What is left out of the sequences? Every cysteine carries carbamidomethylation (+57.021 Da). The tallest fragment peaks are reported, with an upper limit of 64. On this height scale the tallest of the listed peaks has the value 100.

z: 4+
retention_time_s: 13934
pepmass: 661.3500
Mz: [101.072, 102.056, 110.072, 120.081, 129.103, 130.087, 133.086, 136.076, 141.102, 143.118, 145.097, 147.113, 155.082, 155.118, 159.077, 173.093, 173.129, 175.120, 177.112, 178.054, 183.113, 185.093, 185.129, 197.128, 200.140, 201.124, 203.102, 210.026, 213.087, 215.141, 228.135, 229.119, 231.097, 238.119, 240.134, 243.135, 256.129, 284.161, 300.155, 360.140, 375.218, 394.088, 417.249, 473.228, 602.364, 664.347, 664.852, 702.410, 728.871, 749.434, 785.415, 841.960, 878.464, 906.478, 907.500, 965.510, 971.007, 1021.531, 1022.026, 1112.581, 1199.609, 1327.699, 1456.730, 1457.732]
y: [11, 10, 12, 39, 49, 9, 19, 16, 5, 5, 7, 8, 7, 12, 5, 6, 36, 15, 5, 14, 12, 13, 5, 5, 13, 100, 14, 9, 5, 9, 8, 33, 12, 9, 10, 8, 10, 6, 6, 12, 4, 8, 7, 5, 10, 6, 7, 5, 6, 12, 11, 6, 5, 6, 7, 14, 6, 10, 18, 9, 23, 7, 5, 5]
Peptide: NLATTVTEEILEKSFSEFGKLER with an M+1 precursor
ID confidence: very likely
Elemental formula: C117H189N29O40 | Calculated monoisotopic mass: 2640.3647 Da | Backbone bonds with an ion: 16 of 22 | From protein: Heterogeneous nuclear ribonucleoprotein R (HNRNPR, O43390) | Residues: 347-369 | Neutral mass: 2641.371 Da (M+1 peak)
Peak assignments: 175.120: y1, 417.249: y3, 602.364: y5, 749.434: y6, 375.218: y6^2, 878.464: y7, 965.510: y8, 1112.581: y9, 1199.609: y10, 1327.699: y11, 664.347: y11^2, 1456.730: y12, 728.871: y12^2, 785.415: y13^2, 841.960: y14^2, 906.478: y15^2, 971.007: y16^2, 1021.531: y17^2, 228.135: b2, 200.140: a2, 360.140: int(TEE), 473.228: int(TEEI), 102.056: E immonium, 120.081: F immonium, 664.852: y11^2 iso1, 1022.026: y17^2 iso1, 1457.732: y12 iso1

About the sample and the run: The sample originates from Homo sapiens. The protease used was trypsin. MS2 fragmentation method: HCD.